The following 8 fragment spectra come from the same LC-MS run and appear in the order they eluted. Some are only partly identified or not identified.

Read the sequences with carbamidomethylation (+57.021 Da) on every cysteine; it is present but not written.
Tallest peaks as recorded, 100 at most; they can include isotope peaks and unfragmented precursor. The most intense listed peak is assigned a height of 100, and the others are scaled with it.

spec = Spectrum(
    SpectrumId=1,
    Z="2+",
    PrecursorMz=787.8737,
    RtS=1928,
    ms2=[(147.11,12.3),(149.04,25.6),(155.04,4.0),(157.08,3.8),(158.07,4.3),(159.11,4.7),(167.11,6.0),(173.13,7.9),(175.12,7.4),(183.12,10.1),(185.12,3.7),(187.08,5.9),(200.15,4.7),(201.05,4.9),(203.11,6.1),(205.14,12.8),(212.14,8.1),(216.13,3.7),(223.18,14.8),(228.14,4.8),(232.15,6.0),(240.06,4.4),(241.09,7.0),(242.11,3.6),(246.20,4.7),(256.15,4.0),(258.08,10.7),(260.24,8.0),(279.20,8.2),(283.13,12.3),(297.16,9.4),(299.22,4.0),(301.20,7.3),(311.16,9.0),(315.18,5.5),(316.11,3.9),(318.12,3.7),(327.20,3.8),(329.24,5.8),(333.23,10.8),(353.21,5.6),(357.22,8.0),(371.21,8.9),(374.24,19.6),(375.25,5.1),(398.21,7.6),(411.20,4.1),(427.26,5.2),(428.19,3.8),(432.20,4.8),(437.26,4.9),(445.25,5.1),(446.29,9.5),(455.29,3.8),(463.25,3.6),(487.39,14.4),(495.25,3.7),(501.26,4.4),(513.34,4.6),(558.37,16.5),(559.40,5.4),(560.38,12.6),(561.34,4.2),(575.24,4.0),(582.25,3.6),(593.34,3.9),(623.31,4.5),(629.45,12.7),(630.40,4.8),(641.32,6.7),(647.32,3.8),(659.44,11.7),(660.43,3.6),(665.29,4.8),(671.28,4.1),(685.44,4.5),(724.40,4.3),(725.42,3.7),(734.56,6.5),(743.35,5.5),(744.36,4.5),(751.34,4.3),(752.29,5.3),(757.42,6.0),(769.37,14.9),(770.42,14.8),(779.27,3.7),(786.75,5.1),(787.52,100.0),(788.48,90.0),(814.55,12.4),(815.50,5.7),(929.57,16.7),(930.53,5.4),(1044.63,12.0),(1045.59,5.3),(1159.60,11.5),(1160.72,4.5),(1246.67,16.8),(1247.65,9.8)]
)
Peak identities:
- y1, 147.11
- a2, 173.13
- b2-H2O, 183.12
- b2, 201.05
- b3-H2O, 240.06
- b3, 258.08
- y2, 260.24
- a4, 301.20
- b4-H2O, 311.16
- b4, 329.24
- y3, 374.24
- y3 13C, 375.25
- b5-H2O, 398.21
- y4, 487.39
- y5, 558.37
- y5 13C, 559.40
- y6, 629.45
- y6 13C, 630.40
- y13²⁺, 659.44
- b8-H2O, 743.35
- y7, 757.42
- y8, 814.55
- y8 13C, 815.50
- y9, 929.57
- y9 13C, 930.53
- y10, 1044.63
- y10 13C, 1045.59
- y11, 1159.60
- y11 13C, 1160.72
- y12, 1246.67
- y12 13C, 1247.65
Ranked matches:
1. EAGASDDN[Deamidated]GQAAINIK | 0.95
Precursor error: +6.9 ppm
Share of listed intensity explained: 32%
Taxon: Trypanosoma brucei

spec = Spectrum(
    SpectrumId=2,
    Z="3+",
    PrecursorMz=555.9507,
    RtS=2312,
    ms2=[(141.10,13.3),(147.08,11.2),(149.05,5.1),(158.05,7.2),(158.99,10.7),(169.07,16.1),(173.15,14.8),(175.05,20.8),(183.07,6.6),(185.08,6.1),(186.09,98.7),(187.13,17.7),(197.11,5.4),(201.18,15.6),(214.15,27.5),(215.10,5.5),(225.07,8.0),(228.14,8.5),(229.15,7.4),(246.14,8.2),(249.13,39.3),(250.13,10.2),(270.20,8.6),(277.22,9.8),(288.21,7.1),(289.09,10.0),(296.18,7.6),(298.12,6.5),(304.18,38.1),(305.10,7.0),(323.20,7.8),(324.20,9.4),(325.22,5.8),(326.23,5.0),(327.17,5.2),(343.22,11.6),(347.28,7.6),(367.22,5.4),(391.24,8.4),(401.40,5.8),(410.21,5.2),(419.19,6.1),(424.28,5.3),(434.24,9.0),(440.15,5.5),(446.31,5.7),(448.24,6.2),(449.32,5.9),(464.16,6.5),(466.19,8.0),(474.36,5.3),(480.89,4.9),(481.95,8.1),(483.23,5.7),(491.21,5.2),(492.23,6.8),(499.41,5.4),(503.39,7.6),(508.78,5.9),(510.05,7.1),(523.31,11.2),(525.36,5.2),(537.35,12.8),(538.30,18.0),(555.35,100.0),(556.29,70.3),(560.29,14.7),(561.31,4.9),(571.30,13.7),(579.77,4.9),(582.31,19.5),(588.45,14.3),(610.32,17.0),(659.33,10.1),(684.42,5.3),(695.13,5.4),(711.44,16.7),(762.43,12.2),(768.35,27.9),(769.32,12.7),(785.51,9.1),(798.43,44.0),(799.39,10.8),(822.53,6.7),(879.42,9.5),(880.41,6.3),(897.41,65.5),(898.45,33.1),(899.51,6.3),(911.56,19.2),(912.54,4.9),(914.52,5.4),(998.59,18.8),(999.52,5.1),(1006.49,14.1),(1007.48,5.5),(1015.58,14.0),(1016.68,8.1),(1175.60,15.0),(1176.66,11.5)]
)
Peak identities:
- y1, 147.08
- y2-H2O, 228.14
- y2, 246.14
- a2, 249.13
- b2, 277.22
- y3, 347.28
- b3, 391.24
- y4, 434.24
- b8²⁺, 491.21
- y5, 571.30
- y10²⁺, 588.45
- y6, 684.42
- y12²⁺, 695.13
- y7, 785.51
- y8, 914.52
- y9, 1015.58
- y9 13C, 1016.68
- y10, 1175.60
- y10 13C, 1176.66
Ranked matches:
1. YLNVCTETLHSTVK picked at isotope +1 | 0.99
Share of listed intensity explained: 15%
Taxon: Trypanosoma brucei

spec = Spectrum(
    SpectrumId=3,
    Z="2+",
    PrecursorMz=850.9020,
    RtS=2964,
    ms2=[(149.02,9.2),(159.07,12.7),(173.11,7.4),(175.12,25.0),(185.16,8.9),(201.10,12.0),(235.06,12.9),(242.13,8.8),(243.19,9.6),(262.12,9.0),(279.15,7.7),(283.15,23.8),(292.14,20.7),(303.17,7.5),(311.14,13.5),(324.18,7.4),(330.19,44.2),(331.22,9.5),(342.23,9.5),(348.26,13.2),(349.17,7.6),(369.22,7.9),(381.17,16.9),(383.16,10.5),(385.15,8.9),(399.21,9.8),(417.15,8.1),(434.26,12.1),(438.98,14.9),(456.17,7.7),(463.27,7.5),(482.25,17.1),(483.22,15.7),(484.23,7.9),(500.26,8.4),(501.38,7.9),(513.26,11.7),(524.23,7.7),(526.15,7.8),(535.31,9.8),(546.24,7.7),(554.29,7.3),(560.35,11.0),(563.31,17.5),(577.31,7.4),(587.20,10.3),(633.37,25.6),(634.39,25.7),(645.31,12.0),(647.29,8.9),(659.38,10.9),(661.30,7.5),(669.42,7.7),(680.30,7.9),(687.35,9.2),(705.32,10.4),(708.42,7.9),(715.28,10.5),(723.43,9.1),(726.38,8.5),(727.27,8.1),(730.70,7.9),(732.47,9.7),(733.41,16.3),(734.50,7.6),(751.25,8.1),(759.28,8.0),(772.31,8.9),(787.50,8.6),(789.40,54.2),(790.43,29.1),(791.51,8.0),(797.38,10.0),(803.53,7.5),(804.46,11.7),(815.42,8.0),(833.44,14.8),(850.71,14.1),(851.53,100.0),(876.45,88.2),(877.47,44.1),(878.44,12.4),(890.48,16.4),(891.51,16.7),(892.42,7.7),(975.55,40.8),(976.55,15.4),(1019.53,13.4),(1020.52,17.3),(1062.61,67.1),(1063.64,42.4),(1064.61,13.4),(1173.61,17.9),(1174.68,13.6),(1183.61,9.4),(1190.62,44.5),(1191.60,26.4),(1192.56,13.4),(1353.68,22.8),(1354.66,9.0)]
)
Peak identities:
- a2, 173.11
- y1, 175.12
- b2, 201.10
- y2, 303.17
- b3-H2O, 330.19
- b3, 348.26
- y3, 434.26
- y7²⁺, 438.98
- y4, 563.31
- b6-H2O, 708.42
- b6, 726.38
- y6, 789.40
- y6 13C, 790.43
- y7, 876.45
- y7 13C, 877.47
- y8, 975.55
- y8 13C, 976.55
- y9, 1062.61
- y9 13C, 1063.64
- y10-NH3, 1173.61
- y10-NH3 13C, 1174.68
- y10, 1190.62
- y10 13C, 1191.60
- y11, 1353.68
- y11 13C, 1354.66
Ranked matches:
1. LSFYQSVSPEQ[Deamidated]MQR | 0.98
Precursor error: +1.1 ppm
Share of listed intensity explained: 43%
Taxon: Trypanosoma brucei

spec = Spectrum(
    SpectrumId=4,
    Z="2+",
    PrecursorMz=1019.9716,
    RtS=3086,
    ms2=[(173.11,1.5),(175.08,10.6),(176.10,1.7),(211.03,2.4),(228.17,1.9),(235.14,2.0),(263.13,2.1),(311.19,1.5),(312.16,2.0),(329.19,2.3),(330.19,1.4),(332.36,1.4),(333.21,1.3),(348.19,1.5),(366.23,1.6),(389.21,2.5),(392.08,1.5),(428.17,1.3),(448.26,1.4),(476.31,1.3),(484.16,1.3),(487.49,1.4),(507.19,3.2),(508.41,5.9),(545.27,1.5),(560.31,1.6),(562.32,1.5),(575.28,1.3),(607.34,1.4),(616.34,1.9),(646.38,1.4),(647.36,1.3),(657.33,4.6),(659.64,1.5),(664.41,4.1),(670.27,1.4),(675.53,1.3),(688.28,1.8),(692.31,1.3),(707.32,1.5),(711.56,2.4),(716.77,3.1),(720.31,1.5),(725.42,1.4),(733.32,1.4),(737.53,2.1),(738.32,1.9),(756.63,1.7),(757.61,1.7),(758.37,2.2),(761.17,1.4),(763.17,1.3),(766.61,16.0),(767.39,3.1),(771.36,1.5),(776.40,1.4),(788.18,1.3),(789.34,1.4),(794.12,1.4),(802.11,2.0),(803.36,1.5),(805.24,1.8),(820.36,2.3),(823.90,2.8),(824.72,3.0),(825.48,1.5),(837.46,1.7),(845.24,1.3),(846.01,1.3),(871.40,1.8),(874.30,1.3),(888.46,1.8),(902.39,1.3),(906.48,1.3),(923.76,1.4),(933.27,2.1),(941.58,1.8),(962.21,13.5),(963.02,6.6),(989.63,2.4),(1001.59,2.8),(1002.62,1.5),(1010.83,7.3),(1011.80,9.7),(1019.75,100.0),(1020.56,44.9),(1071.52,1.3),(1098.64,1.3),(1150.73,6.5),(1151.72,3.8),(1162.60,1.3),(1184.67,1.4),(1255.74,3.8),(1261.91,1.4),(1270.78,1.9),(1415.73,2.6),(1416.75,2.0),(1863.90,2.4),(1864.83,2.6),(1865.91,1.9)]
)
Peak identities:
- y1, 175.08
- a2, 235.14
- b2, 263.13
- y2, 312.16
- b3, 392.08
- b4, 507.19
- y4, 508.41
- y5-H2O, 646.38
- y5, 664.41
- y12²⁺, 766.61
- y6-NH3, 776.40
- y13²⁺, 823.90
- b7, 837.46
- y14²⁺, 888.46
- b8-H2O, 933.27
- y15²⁺, 962.21
- precursor-H2O²⁺, 1010.83
- b9, 1098.64
- y9-NH3, 1184.67
- y11-NH3, 1415.73
- y11-NH3 13C, 1416.75
- b15, 1863.90
- b15 13C, 1864.83
Ranked matches:
1. DFEDVCANFFERPVHR picked at isotope +1 | 0.99
Share of listed intensity explained: 24%
Taxon: Trypanosoma brucei

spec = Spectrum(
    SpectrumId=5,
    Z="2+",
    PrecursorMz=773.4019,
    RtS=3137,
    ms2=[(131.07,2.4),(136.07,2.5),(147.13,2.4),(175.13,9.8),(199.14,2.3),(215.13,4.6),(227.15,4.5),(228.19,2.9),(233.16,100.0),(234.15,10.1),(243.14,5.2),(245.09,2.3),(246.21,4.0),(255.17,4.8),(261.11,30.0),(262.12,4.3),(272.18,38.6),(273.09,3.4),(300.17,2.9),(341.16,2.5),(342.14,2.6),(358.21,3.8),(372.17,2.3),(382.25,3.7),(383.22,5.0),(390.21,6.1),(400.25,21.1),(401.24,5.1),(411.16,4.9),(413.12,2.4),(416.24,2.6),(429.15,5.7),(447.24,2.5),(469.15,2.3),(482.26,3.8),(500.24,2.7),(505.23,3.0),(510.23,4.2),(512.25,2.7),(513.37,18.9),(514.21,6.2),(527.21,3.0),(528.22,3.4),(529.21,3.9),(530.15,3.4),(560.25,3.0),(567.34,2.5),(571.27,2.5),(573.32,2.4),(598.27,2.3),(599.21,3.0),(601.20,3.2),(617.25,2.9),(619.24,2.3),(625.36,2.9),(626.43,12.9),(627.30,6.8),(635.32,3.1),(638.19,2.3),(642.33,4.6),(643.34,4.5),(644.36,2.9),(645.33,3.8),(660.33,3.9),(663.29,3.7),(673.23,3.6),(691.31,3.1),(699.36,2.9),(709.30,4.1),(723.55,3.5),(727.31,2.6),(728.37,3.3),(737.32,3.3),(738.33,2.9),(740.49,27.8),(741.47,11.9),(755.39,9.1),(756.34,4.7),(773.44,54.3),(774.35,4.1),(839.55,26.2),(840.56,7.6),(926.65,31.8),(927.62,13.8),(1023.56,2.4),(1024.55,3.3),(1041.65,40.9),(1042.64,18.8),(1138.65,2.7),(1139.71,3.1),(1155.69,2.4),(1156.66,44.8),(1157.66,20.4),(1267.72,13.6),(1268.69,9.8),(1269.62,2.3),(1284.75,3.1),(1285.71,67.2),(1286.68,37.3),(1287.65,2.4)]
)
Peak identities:
- y1, 175.13
- a2, 233.16
- b2-H2O, 243.14
- y2-NH3, 255.17
- b2, 261.11
- y2, 272.18
- b3-H2O, 372.17
- y3-H2O, 382.25
- y3-NH3, 383.22
- b3, 390.21
- y3, 400.25
- y3 13C, 401.24
- b4, 505.23
- y4, 513.37
- y4 13C, 514.21
- b5, 619.24
- y5, 626.43
- y5 13C, 627.30
- y6, 741.47
- y8, 927.62
- y9-H2O, 1023.56
- y9-NH3, 1024.55
- y9, 1041.65
- y9 13C, 1042.64
- y10-H2O, 1138.65
- y10-NH3, 1139.71
- y10, 1156.66
- y10 13C, 1157.66
- y11-H2O, 1267.72
- y11, 1285.71
- y11 13C, 1286.68
Ranked matches:
1. FIEDNSVN[Deamidated]LLQPR | 0.50
2. FIEDN[Deamidated]SVNLLQPR | 0.30
Taxon: Trypanosoma brucei

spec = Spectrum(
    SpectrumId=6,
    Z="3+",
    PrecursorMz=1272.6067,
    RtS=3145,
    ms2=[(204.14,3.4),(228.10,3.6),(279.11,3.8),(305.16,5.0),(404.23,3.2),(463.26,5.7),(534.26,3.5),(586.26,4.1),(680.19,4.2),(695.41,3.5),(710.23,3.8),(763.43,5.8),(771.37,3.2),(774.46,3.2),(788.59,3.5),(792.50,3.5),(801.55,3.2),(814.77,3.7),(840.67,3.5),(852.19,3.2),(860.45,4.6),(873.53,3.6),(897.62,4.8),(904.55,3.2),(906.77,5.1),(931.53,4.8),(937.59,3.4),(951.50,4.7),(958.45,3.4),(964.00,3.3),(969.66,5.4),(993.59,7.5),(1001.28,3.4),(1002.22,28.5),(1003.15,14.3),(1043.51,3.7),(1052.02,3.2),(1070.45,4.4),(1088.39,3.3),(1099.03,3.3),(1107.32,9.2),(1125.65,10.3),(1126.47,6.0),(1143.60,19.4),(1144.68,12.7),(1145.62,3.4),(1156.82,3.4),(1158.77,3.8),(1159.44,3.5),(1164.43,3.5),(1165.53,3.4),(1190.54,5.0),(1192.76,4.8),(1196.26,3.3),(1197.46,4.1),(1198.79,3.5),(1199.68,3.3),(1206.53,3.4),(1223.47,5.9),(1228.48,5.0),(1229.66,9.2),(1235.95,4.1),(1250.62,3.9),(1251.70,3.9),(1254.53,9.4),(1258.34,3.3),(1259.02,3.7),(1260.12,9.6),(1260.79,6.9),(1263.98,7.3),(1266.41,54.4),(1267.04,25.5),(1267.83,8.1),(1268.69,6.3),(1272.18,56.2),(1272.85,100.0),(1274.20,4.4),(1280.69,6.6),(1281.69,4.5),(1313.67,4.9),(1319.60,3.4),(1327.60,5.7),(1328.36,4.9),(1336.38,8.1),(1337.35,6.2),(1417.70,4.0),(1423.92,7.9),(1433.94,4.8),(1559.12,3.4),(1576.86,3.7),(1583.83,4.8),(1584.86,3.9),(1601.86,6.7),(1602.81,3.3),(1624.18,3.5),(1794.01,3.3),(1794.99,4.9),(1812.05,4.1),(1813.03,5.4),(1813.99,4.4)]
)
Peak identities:
- y2, 204.14
- y3, 305.16
- y5, 463.26
- y6, 534.26
- b14²⁺, 801.55
- b16²⁺, 906.77
- y9, 931.53
- b9-H2O, 951.50
- b9, 969.66
- y18²⁺, 1002.22
- y20²⁺, 1107.32
- y11-H2O or y30³⁺, 1125.65
- y11, 1143.60
- y11 13C, 1144.68
- y21²⁺, 1156.82
- y23²⁺, 1263.98
- precursor-H2O³⁺, 1266.41
- y12, 1280.69
- y12 13C, 1281.69
- b23²⁺, 1336.38
- y13, 1417.70
- b14-H2O, 1583.83
- b14, 1601.86
- b14 13C, 1602.81
- b16-H2O, 1794.01
- b16, 1812.05
- b16 13C, 1813.03
Ranked matches:
1. EPVDKEGVDYRDVVPLPPFEDHHPDFSYASATGK picked at isotope +2 | 0.99
Share of listed intensity explained: 32%
Taxon: Trypanosoma brucei

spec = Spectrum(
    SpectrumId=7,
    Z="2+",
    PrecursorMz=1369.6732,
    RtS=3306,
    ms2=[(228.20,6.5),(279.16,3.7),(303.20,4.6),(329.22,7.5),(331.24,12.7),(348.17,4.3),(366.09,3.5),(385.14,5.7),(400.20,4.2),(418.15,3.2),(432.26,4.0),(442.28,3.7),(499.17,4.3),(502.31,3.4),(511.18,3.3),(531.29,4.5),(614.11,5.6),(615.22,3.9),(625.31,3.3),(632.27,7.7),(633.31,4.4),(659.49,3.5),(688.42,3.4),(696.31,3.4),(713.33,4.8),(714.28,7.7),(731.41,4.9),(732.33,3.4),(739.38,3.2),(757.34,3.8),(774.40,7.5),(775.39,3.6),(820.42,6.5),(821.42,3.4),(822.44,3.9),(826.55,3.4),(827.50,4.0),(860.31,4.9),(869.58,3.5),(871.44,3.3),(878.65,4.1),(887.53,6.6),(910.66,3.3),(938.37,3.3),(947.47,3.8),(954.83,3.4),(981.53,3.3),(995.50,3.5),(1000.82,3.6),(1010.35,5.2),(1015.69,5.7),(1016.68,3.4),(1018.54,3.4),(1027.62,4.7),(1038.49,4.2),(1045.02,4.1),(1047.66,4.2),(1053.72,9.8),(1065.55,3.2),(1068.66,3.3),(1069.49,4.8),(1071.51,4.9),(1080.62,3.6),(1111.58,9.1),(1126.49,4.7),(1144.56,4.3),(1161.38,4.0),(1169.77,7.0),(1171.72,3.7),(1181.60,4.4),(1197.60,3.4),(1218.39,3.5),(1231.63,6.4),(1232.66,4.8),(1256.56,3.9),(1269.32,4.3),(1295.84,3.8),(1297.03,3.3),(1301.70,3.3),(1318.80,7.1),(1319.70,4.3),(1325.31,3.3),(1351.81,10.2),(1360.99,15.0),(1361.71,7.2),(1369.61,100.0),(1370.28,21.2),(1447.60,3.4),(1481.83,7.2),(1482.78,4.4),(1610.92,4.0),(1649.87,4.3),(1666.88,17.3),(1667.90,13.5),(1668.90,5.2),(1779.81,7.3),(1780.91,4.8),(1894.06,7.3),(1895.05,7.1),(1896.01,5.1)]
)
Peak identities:
- b3, 331.24
- b4-H2O, 400.20
- b4, 418.15
- y3, 432.26
- b5-H2O, 499.17
- y4, 531.29
- b6, 632.27
- b7-H2O, 713.33
- b7-NH3, 714.28
- b7, 731.41
- y6, 774.40
- y6 13C, 775.39
- b8-H2O, 826.55
- b8-NH3, 827.50
- y7-H2O, 869.58
- y7, 887.53
- y16²⁺, 947.47
- y8, 1015.69
- y8 13C, 1016.68
- b10-H2O or y18²⁺, 1053.72
- b10, 1071.51
- y9, 1144.56
- y10, 1231.63
- y10 13C, 1232.66
- b12, 1256.56
- y11-NH3, 1301.70
- y11, 1318.80
- y11 13C, 1319.70
- y12, 1481.83
- y12 13C, 1482.78
- y14-NH3, 1649.87
- y14, 1666.88
- y14 13C, 1667.90
- y15, 1779.81
- y15 13C, 1780.91
- y16, 1894.06
- y16 13C, 1895.05
Ranked matches:
1. SNESVDVLNLGQYSSEQLNEVERK picked at isotope +1 | 0.99
Share of listed intensity explained: 36%
Taxon: Trypanosoma brucei

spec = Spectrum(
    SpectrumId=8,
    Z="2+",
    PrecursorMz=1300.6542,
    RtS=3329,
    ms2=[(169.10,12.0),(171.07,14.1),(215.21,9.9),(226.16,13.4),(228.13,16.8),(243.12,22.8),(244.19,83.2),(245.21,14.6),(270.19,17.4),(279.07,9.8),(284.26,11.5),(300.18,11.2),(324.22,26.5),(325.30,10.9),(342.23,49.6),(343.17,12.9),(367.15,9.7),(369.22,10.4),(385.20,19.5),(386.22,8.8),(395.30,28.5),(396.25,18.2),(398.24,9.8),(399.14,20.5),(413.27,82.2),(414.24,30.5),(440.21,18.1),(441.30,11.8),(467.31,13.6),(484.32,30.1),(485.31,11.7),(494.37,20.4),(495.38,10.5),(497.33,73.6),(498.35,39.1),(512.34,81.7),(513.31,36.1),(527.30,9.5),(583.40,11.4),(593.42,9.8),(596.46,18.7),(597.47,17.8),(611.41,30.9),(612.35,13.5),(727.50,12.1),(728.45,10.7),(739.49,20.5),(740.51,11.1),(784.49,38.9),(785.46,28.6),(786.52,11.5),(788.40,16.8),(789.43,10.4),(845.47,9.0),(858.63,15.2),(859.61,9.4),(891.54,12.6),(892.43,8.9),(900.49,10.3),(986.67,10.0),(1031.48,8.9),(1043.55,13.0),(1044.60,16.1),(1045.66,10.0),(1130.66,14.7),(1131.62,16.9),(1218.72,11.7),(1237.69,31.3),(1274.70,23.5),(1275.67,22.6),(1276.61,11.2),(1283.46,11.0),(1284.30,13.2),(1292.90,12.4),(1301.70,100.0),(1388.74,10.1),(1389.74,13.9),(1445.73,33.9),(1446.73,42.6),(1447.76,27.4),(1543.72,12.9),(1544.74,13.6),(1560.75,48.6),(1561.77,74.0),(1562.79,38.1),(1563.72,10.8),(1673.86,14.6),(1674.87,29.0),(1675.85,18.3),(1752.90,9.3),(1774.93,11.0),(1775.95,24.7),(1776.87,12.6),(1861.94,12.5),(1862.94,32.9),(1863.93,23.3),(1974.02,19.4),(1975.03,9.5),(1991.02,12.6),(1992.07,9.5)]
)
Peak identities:
- a2, 215.21
- y2-H2O, 226.16
- b2, 243.12
- y2, 244.19
- b3-H2O, 324.22
- b3, 342.23
- a4, 385.20
- b4-H2O, 395.30
- b4, 413.27
- b4 13C, 414.24
- y4, 440.21
- a5, 484.32
- b5-H2O, 494.37
- y5, 497.33
- b5, 512.34
- b5 13C, 513.31
- a6, 583.40
- b6-H2O, 593.42
- y6, 596.46
- b6, 611.41
- b6 13C, 612.35
- y7, 727.50
- b7, 739.49
- b7 13C, 740.51
- y8, 784.49
- y10 or y21-H2O²⁺, 986.67
- y11, 1043.55
- y12, 1130.66
- y14, 1274.70
- y14 13C, 1275.67
- y15, 1388.74
- y16, 1445.73
- y17-NH3, 1543.72
- y17-NH3 13C, 1544.74
- y17, 1560.75
- y18, 1673.86
- y19, 1774.93
- y20, 1861.94
Ranked matches:
1. ELVAVVQSTLN[Deamidated]GNGSSGSDGMVGPVPK | 0.45
2. ELVAVVQSTLNGN[Deamidated]GSSGSDGMVGPVPK | 0.40
Taxon: Trypanosoma brucei

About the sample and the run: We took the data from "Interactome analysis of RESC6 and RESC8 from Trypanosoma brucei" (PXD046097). In terms of species, the sample is from Trypanosoma brucei. Biotin labelling (100 µM, 20 min), mitochondrial isolation, streptavidin bead pulldown, SDS-aided on-bead precipitation and trypsin digestion; nano-LC on a 65 cm CSH C18 column, Orbitrap Fusion Lumos, DDA with HCD and ion trap MS2. Sample conditions: strain: procyclic form 29-13; material: mitochondrial extract; extract: streptavidin pulldown of biotinylated proteins; genotype: RESC6-TurboID, RESC14 RNAi. Digestion was done with trypsin. MS instrument: Orbitrap Fusion Lumos | fragmentation: HCD. Low-resolution MS/MS; allow 0.5 m/z on fragment masses.